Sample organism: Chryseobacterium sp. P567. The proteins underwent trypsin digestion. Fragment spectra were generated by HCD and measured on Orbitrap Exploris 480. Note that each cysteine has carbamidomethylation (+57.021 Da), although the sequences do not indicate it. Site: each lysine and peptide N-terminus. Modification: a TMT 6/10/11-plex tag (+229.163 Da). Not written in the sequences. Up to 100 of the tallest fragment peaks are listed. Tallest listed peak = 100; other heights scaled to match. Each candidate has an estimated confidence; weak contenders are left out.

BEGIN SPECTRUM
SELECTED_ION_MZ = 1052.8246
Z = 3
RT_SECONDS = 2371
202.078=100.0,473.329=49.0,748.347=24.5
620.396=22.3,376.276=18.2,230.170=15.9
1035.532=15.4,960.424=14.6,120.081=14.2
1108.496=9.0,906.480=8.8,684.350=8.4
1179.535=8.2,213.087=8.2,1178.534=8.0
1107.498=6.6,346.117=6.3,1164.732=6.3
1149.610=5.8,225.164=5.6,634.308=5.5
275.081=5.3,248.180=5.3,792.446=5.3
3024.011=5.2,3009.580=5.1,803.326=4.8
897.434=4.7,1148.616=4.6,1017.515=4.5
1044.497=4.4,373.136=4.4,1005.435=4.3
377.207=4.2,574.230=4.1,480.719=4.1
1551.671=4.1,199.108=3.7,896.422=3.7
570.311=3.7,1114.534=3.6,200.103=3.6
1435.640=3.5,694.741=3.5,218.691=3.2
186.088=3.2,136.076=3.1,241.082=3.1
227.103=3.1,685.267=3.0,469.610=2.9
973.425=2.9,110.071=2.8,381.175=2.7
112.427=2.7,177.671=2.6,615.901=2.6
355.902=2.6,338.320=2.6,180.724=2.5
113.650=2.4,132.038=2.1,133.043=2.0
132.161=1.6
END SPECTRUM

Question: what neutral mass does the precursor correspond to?
3155.452 Da, obtained as 3 × (m/z − 1.00728).

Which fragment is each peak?
immonium F 120.081, immonium C(cam) 133.043, int(NA) 186.088, int(AQ) 200.103, int(PD) 213.087, cleaved tag 230.170, int(CN) 275.081, int(CNA) 346.117, int(QED) 373.136, y1 376.276, b1 377.207, y2 473.329, b4-CH4SO 570.311, y3 620.396, b4 634.308, b5-CH4SO 684.350, b5 748.347, y5 792.446, y6 906.480, b7 960.424, y7-H2O 1017.515, y7 1035.532, b8 1107.498, b8 isotope 1108.496, b9-CH4SO 1114.534, y8 1148.616, y8 isotope 1149.610, b9 1178.534, b9 isotope 1179.535, b11 1435.640

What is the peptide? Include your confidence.
M(+15.99)AGENPDFAQEDLCNAIENGDFPK - very high

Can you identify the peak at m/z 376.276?
For m/z 376.276, the assignment is y1: the last residue (K), charge 1+.